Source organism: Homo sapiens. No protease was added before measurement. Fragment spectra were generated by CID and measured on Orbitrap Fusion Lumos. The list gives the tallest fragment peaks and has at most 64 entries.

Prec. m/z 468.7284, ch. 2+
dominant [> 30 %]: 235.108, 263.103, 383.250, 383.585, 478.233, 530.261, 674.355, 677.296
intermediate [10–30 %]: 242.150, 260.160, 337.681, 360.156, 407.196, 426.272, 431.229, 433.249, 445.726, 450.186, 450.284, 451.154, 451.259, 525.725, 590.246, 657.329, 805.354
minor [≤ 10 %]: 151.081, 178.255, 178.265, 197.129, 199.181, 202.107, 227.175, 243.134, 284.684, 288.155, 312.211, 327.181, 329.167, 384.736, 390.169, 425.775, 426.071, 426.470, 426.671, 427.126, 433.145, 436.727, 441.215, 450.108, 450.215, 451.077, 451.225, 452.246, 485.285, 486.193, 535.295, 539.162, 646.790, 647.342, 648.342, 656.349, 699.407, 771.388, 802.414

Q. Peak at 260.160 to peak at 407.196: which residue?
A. The gap equals 147.036 and corresponds to methionine (M) with oxidation, which has a residue mass of 147.035.

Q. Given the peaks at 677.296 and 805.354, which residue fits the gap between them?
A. Measured gap 128.058 versus residue mass 128.059: a match to glutamine (Q).

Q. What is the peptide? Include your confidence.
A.
  DFPVAM(ox)QI (almost certain)

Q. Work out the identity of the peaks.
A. 674.355 is y6 | 235.108 is a2 | 677.296 is b6 | 478.233 is y4 | 263.103 is b2 | 530.261 is b5 | 260.160 is y2 | 407.196 is y3 | 805.354 is b7 | 360.156 is b3 | 242.150 is y2-H2O | 657.329 is y6-NH3 | 243.134 is y2-NH3 | 197.129 is int PV | 441.215 is b4-H2O | 390.169 is y3-NH3 | 436.727 is precursor-CH4SO^2

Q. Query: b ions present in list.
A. b2, b3, b5, b6 and b7.

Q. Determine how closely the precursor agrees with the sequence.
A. The calculated value is m/z 468.7284, and the resulting error is 0.0 ppm.

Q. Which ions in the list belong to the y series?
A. y2, y3, y4 and y6.

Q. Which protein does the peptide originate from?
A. Clathrin heavy chain 2 (CLTCL1, P53675), residues 259 to 266 (shared; other genes: 1).